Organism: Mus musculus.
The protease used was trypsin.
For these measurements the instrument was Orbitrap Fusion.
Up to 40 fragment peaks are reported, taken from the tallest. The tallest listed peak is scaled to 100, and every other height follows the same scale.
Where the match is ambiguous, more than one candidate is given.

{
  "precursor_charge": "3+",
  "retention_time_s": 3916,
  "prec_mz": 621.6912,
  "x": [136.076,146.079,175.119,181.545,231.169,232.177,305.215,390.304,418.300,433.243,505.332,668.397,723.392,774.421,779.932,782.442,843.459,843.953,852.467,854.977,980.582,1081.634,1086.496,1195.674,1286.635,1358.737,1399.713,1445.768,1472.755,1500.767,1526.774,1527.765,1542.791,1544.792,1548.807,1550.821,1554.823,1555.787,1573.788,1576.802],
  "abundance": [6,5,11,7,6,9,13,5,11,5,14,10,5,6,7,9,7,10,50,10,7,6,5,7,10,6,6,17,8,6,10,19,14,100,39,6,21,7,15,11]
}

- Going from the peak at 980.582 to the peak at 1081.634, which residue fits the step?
  The gap amounts to 101.052; the matching residue is threonine (T) at residue mass 101.048.

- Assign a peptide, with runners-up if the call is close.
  {"(tmtpro)-LSYNTASNK(tmtpro)TR": 0.99}

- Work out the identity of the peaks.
  175.119  y1
980.582  y6
1081.634  y7
1195.674  y8
1358.737  y9
1445.768  y10
723.392  y10^2
418.300  b1
505.332  b2
668.397  b3
782.442  b4
390.304  a1
136.076  Imm-Y
305.215  tag ion

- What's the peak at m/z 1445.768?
  m/z: 1445.768 | Ion: y10 | Description: the last 10 residues (SYNTASNKTR), charge 1+

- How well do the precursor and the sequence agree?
  From the calculated m/z, 621.6908, an error of +0.6 ppm follows.

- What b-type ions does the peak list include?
  b1, b2, b3 and b4.

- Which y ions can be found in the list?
  y1, y6, y7, y8, y9 and y10.